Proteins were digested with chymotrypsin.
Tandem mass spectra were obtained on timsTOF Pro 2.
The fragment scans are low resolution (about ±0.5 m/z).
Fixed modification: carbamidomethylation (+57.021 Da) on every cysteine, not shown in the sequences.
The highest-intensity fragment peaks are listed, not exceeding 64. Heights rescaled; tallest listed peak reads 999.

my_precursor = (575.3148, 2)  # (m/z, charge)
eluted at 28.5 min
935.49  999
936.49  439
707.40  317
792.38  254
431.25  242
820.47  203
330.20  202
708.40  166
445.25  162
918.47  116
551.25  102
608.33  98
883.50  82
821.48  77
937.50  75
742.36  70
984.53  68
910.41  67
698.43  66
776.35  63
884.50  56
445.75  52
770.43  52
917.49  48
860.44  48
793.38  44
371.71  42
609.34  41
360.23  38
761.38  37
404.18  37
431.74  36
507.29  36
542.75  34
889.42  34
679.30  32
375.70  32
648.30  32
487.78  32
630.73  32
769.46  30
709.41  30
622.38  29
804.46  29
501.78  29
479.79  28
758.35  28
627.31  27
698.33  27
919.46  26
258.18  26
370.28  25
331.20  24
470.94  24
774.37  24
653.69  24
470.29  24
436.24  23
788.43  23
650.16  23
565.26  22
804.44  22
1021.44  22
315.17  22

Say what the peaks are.
y8 935.49, y8 isotope 936.49, y6 707.40, y7 820.47, b3 330.20, y6 isotope 708.40, y8-NH3 918.47, y5 608.33, b8 883.50, y7 isotope 821.48, b9 984.53, b6 698.43, b8 isotope 884.50, y8-H2O 917.49, y5 isotope 609.34, b7 769.46, y8-NH3 isotope 919.46

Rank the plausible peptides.
TLDIVRANTF
How sure: 0.99

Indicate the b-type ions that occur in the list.
b3, b6, b7, b8 and b9.

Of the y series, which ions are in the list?
y5, y6, y7 and y8.

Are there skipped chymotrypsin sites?
1 missed: after L2.

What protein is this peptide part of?
Malate dehydrogenase, mitochondrial (MDH2, P40926), residues 171 to 180.